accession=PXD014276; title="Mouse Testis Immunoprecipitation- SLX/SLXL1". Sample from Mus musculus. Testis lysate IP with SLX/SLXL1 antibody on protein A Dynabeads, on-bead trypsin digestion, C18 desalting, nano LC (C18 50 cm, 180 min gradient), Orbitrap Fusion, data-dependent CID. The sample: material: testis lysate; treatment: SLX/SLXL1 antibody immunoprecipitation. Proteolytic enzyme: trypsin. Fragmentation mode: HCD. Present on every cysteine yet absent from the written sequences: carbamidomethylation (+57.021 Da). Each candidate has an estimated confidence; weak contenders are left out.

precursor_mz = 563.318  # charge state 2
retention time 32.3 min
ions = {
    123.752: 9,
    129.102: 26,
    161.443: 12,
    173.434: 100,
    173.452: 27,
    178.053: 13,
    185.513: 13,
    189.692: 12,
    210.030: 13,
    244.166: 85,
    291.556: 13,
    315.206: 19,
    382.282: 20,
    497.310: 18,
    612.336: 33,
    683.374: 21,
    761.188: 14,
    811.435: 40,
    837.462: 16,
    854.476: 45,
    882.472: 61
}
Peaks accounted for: [(244.17, "y2"), (882.47, "b9"), (854.48, "a9"), (811.44, "b8"), (129.10, "y1-18"), (315.21, "y3")]
Peptide: KGKPPSDTAPK
Conf.: tentative